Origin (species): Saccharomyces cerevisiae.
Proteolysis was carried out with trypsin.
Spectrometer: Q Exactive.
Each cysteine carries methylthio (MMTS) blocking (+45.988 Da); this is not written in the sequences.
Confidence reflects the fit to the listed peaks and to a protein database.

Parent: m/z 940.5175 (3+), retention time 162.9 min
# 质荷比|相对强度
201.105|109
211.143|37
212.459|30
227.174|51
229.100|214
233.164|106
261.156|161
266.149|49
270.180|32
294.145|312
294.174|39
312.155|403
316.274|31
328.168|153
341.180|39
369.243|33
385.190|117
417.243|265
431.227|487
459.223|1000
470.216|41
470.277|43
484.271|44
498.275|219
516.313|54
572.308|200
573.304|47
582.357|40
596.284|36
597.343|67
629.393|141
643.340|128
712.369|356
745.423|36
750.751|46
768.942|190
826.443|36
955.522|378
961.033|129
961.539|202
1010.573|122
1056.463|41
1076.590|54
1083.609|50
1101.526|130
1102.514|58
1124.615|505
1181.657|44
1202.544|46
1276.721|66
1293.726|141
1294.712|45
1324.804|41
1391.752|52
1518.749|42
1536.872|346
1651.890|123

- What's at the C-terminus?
  Lysine, K.

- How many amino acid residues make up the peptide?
  The peptide is 26 residues long.

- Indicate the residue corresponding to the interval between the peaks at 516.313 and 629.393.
  A residue mass of 113.084, that of leucine or isoleucine (L/I), matches the observed gap of 113.080.

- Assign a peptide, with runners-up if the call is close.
  [Gln->pyro-Glu]-QTVFLPMVGLVDPDKLKPNDLVGVNK (confidence 99%)

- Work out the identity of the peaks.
  459.223,b4
1124.615,y21^2
431.227,a4
312.155,b3
955.522,y9
1536.872,y14
294.145,b3-18
417.243,y4
498.275,internal-PMVGL
229.100,internal-PM
961.539,y18^2 13C
572.308,b5
768.942,y14^2
261.156,y2
328.168,internal-PMV
629.393,y6
961.033,y18^2
1651.890,y15
1010.573,y19^2
385.190,internal-PMVG
201.105,internal-PM-28
597.343,internal-PMVGLV
516.313,y5
1083.609,y10
1324.804,y12
582.357,internal-PDKLK
341.180,internal-PDK
211.143,internal-LP
826.443,y15^2
270.180,internal-VGL